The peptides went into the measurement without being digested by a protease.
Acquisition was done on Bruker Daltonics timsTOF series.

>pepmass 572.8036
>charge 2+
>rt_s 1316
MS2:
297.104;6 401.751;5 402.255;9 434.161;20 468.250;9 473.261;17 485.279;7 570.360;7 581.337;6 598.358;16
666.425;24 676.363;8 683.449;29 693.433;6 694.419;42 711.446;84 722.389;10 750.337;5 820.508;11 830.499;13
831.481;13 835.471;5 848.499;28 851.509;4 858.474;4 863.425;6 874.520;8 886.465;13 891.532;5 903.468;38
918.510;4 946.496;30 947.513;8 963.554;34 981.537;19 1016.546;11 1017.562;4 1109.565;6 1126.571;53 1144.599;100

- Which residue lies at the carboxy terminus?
  That is tyrosine (Y).

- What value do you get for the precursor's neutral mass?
  The m/z less the proton mass (1.00728), all multiplied by 2, is 1143.593 Da.

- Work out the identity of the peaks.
  297.104 y2 +DY; 434.161 y3 +H; 903.468 y7; 1016.546 y8 +L; 485.279 b4; 598.358 b5 +L; 711.446 b6 +L; 848.499 b7 +H; 963.554 b8 +D; 468.250 b4-NH3; 581.337 b5-NH3; 693.433 b6-H2O; 694.419 b6-NH3; 830.499 b7-H2O; 831.481 b7-NH3; 946.496 b8-NH3; 473.261 b8-H2O^2; 570.360 a5; 683.449 a6; 820.508 a7; 1144.599 precursor; 947.513 b8-NH3 M+1; 1017.562 y8 M+1

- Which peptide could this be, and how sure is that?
  QLSRLLHDY - almost certain

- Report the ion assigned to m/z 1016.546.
  mz=1016.546; ion=y8; description=the last 8 residues (LSRLLHDY), charge 1+

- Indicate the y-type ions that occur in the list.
  y2, y3, y7 and y8.

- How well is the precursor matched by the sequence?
  The theoretical m/z is 572.8091, which gives an error of -9.6 ppm.